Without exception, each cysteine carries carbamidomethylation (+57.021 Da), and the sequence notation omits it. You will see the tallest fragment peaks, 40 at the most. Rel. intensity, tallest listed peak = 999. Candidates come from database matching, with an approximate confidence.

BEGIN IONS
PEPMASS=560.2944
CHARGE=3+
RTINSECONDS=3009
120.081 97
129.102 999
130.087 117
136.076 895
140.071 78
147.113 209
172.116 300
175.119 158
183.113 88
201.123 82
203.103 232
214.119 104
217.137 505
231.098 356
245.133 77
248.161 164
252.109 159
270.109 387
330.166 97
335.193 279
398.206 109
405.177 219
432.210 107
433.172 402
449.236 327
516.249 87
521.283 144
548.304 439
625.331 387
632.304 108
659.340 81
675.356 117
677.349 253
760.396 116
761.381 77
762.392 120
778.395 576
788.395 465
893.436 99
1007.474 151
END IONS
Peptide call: GGIKPGDYITEVNSTK [very strong]
PTMs: none; Chemical formula: C73H119N19O26; Theoretical neutral mass: 1677.8574 Da; Precursor mass error: +2.4 ppm; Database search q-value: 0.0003; Source protein: Trypsin domain/PDZ domain protein (TDE_2300, Q73KB9); Position in protein: 336-351; Taxon: Treponema denticola
What each peak is:
129.102  y1-H2O
136.076  Imm-Y
778.395  y7
788.395  b8
548.304  y5
433.172  int PGDY
270.109  int PGD
625.331  b7
231.098  int TE
449.236  y4
335.193  y3
677.349  y6
203.103  int TE-CO
147.113  y1
248.161  y2
130.087  y1-NH3
760.396  a8
398.206  int KPGD
432.210  y4-NH3
214.119  int VN
330.166  int TEV
659.340  y6-H2O

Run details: Organism: Treponema denticola ATCC 35405. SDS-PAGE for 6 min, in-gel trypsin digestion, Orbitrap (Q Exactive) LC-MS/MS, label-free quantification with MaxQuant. The peptides come from proteins digested with trypsin. Mass spectrometer Q Exactive, fragmentation HCD.